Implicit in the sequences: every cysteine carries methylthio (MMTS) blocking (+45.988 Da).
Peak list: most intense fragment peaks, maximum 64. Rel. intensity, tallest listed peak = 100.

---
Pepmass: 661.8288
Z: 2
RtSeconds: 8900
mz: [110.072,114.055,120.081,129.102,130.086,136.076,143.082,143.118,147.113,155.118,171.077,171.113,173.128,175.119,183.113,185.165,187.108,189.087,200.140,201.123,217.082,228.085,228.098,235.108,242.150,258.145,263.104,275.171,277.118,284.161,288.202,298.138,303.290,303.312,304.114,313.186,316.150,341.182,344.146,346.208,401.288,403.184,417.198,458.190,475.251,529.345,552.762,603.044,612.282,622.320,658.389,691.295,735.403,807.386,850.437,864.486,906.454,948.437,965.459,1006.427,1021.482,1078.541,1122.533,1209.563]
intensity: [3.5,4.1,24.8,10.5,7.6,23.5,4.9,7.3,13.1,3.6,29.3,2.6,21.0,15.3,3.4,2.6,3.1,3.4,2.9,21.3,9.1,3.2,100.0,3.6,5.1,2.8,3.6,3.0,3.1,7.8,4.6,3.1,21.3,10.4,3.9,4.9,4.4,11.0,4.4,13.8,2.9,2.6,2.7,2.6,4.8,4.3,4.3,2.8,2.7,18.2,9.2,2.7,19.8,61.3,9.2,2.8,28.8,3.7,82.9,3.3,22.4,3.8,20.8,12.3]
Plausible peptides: {"LSTDVCEQILR": "99%"}
Mods: only the fixed ones
Precursor error: +4.6 ppm
Protein's organism: Mus musculus
Neutral mass: 1321.643 Da
Residues whose order the peaks leave open: none
Interpreted peaks:
173.13	a2
175.12	y1
183.11	b2-H2O
201.12	b2
284.16	b3-H2O
288.20	y2
298.14	internal TDV-H2O
304.11	internal STD
316.15	internal TDV
401.29	y3
403.18	internal STDV
417.20	b4
529.35	y4
552.76	y9-H2O^2+
658.39	y5
807.39	y6
906.45	y7
1021.48	y8
1122.53	y9
1209.56	y10

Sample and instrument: Sample species: Mus musculus. Protease: trypsin. Fragmentation | HCD.